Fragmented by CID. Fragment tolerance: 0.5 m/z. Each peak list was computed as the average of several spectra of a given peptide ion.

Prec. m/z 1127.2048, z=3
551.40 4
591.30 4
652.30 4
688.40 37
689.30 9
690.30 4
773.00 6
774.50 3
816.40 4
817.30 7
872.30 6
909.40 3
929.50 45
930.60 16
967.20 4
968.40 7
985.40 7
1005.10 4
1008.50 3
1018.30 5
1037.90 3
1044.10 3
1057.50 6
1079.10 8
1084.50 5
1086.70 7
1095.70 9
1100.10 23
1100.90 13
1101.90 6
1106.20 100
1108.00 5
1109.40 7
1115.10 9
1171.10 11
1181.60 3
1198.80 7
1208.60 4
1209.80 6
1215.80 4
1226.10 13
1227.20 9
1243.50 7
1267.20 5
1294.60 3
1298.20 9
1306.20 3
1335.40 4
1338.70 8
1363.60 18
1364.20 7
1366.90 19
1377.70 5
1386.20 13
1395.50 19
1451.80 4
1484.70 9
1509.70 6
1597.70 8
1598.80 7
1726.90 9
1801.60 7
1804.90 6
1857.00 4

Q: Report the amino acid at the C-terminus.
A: Arginine (R)

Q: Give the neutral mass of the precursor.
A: 3378.593 Da, obtained as 3 × (m/z − 1.00728).

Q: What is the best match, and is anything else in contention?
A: AYQDIGHSIAADELLEEM[Oxidation]YIGDLKPGTEER [very high, 99%]

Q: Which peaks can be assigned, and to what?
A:
mz,ion
551.40,y10^2+
688.40,y6
689.30,y6 M+1
816.40,y7
872.30,b8
929.50,y8
930.60,y8 M+1
985.40,b9
1005.10,y17^2+
1084.50,y10-17
1226.10,b22^2+
1298.20,y23^2+
1366.90,y24^2+
1377.70,y12
1386.20,b25-18^2+ or y25-18^2+
1395.50,y25^2+ or b25^2+
1451.80,y26^2+
1484.70,b14
1597.70,b15
1598.80,b15 M+1
1726.90,b16